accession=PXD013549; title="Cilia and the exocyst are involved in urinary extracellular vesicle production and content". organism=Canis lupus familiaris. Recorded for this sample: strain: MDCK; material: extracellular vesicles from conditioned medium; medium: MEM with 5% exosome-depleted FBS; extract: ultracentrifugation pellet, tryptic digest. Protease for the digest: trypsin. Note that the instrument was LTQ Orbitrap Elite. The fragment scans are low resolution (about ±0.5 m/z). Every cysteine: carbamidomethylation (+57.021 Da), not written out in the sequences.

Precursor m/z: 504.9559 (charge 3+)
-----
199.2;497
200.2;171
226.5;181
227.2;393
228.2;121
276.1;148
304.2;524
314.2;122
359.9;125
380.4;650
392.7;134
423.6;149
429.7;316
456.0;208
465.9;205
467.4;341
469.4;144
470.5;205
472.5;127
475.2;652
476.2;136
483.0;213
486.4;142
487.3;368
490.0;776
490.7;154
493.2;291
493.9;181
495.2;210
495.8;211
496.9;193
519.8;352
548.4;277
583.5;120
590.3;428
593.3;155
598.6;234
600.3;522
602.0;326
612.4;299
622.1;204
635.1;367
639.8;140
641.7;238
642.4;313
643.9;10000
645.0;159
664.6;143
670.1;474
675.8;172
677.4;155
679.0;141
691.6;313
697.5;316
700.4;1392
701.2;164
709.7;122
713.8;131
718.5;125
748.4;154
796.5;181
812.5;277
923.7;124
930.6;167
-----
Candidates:
1. LISLRPDKDGAATR [almost certain, 99%]
PTMs: none
Formula: C64H113N21O21
Calculated mass: 1511.8420 Da
Matched intensity: 57%
Backbone bonds with an ion: 8 of 13
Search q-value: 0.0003
Neutral mass: 1511.846 Da
Fragment matches: a2 = 199.2 | b2 = 227.2 | y9 2+ = 465.9 | y5 = 475.2 | y5 isotope = 476.2 | b9 2+ = 519.8 | b10 2+ = 548.4 | y6 = 590.3 | y11 2+ = 600.3 | y12 2+ = 643.9 | b13 2+ = 670.1 | y13 2+ = 700.4